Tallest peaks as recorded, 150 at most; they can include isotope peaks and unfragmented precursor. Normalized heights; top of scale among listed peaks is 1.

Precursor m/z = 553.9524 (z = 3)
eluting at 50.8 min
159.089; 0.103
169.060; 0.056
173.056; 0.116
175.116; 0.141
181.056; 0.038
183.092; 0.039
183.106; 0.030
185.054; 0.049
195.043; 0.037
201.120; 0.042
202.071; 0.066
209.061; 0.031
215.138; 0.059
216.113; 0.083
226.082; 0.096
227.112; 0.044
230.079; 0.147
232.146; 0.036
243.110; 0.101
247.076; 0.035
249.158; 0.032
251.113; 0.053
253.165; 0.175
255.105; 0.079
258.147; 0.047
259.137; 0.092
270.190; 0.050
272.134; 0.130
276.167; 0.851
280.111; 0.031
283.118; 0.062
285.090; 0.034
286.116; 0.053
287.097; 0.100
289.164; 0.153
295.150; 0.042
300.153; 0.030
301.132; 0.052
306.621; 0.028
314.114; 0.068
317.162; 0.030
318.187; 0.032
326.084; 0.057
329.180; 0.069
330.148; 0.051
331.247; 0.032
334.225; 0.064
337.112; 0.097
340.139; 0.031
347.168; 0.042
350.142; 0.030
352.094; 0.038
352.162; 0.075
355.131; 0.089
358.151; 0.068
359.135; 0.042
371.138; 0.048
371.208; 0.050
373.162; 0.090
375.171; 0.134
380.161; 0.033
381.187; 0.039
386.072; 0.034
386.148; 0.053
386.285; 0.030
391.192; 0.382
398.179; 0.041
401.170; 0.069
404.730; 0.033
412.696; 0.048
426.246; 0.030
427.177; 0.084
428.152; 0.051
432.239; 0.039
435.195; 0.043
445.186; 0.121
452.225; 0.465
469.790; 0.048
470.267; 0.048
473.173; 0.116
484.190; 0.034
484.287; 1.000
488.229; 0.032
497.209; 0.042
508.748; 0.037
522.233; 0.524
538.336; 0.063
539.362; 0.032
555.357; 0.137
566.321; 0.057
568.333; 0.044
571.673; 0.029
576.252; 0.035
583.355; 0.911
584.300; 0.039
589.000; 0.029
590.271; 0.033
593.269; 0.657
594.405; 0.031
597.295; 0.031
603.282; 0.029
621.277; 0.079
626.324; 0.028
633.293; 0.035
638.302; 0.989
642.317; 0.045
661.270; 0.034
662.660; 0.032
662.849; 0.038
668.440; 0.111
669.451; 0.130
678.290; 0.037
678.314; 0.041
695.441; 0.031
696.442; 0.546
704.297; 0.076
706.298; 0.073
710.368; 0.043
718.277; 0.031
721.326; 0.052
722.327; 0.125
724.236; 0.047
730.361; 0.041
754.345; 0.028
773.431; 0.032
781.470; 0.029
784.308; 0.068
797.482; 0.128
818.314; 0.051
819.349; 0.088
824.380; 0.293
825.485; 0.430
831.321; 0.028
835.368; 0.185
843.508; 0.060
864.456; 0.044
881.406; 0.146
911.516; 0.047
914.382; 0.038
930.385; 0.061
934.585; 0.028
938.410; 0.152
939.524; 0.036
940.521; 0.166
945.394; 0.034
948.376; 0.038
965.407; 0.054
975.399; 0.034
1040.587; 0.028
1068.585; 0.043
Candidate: IRVDVLENQAMDTR
ID confidence: 99%
Competing matches: none in contention
Molecular formula: C68H118N22O24S
Theoretical neutral mass: 1658.8410 Da
Precursor mass error: -3.4 ppm
Intensity explained: 46%
Bonds covered: 11 of 13
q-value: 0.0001
Measured neutral mass: 1658.835 Da
Labelled peaks: 175.12 = y1, 243.11 = int. NQ, 247.08 = int. MD, 253.17 = b2-NH3, 259.14 = y2-NH3, 270.19 = b2, 276.17 = y2, 352.16 = y6-H2O²⁺, 391.19 = y3, 404.73 = b7-NH3²⁺, 445.19 = int. NQAM, 470.27 = b8²⁺, 484.29 = b4, 522.23 = y4, 555.36 = a5, 566.32 = b5-NH3, 576.25 = y5-NH3, 583.36 = b5, 593.27 = y5, 626.32 = b11-H2O²⁺, 668.44 = a6, 696.44 = b6, 704.30 = y6-NH3, 721.33 = y6, 797.48 = a7, 825.49 = b7, 835.37 = y7, 939.52 = b8

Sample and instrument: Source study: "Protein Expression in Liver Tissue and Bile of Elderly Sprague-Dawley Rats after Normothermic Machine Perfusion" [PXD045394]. The sample material stems from Rattus norvegicus. The sample: strain: Sprague-Dawley; material: liver tissue. The digestion used trypsin. The experiment used impact II as its mass spectrometer.